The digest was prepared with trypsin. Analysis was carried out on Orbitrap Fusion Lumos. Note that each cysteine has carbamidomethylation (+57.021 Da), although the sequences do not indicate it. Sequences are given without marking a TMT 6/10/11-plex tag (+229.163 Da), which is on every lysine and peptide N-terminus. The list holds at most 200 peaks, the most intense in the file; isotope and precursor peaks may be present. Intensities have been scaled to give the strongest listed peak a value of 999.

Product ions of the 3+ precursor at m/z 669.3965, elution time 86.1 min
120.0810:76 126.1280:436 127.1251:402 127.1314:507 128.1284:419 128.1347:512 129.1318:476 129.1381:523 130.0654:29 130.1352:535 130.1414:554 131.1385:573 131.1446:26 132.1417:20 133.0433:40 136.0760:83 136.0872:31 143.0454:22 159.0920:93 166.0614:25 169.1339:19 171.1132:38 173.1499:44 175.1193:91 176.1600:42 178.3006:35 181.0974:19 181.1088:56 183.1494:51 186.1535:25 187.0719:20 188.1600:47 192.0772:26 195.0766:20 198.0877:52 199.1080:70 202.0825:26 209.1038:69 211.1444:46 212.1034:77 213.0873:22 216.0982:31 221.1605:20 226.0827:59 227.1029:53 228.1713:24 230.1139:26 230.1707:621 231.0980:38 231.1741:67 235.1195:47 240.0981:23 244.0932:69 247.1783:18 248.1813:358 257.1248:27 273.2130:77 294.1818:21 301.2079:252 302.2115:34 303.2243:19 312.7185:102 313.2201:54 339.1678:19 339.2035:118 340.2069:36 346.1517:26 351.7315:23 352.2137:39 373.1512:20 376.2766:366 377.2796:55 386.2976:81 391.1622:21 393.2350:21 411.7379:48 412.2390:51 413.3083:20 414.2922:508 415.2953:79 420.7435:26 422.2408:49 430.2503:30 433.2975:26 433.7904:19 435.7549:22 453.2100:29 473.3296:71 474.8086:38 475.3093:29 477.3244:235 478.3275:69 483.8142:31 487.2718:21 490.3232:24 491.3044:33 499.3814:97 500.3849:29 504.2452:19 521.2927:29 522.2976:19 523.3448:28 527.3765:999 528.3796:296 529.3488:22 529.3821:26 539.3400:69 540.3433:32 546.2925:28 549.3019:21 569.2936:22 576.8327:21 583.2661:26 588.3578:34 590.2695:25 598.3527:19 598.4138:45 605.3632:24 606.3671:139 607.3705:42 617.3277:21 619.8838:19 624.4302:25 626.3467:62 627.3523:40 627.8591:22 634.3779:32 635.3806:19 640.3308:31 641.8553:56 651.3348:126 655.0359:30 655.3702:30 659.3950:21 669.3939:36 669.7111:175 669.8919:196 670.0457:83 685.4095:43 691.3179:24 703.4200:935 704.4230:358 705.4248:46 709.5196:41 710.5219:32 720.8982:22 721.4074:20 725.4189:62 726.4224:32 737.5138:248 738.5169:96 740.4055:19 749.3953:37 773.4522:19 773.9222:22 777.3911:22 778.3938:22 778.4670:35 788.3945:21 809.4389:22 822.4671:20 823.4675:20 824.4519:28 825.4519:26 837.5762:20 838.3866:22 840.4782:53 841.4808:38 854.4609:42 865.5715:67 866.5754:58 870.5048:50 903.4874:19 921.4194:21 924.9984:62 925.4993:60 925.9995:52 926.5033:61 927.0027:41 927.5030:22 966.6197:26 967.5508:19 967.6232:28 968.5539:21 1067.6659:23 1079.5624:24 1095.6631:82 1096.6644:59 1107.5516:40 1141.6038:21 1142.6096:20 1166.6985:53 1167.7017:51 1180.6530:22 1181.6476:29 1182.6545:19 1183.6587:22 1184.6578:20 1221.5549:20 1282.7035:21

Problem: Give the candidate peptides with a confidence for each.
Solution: {"ALIPLQTEAHPETK": "almost certain"}

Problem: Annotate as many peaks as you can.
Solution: b3 at 527.3765; y4 at 703.4200; intact tag at 230.1707; reporter at 131.1385; reporter at 130.1414; reporter at 130.1352; reporter at 129.1381; reporter at 128.1347; b2 at 414.2922; reporter at 127.1314; reporter at 129.1318; reporter at 126.1280; reporter at 128.1284; reporter at 127.1251; y1 at 376.2766; y4 13C at 704.4230; b3 13C at 528.3796; b1 at 301.2079; b5 at 737.5138; y2 at 477.3244; y3 at 606.3671; int PLQ at 339.2035; a3 at 499.3814; b5 13C at 738.5169; b8 at 1095.6631; a2 at 386.2976; b2 13C at 415.2953; a1 at 273.2130; int QT-H2O at 212.1034; int PE-CO at 199.1080; int AH at 209.1038; y2 13C at 478.3275; intact tag 13C at 231.1741; b6 at 865.5715; b8 13C at 1096.6644; b6 13C at 866.5754; int AH-CO at 181.1088; y1 13C at 377.2796; y5 at 840.4782; int PE at 227.1029; b9 at 1166.6985; int IP-CO at 183.1494; b9 13C at 1167.7017; y5-H2O²⁺ 13C at 412.2390; y5-H2O²⁺ at 411.7379; int HP at 235.1195; int IP at 211.1444; y4 13C2 at 705.4248; y4-H2O at 685.4095; y3 13C at 607.3705; a5 at 709.5196; y4²⁺ at 352.2137; int TE at 231.0980; y5 13C at 841.4808; int PLQ 13C at 340.2069; precursor³⁺ at 669.3939; y3-H2O at 588.3578; b1 13C at 302.2115; a5 13C at 710.5219; int PLQTEA at 640.3308; a3 13C at 500.3849; b7 13C at 967.6232; b3 13C2 at 529.3821; reporter at 131.1446; int QT at 230.1139; y5²⁺ at 420.7435; b7 at 966.6197; b4 at 624.4302; a8 at 1067.6659; int PLQTE at 569.2936; int TE-H2O at 213.0873; y8 at 1141.6038; y5-H2O 13C at 823.4675; a6 at 837.5762; reporter 13C at 132.1417; y5-H2O at 822.4671; y8 13C at 1142.6096; y11²⁺ at 740.4055

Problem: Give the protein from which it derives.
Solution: Leucine-rich repeat-containing protein 7 (Lrrc7, Q80TE7), residues 405 to 418.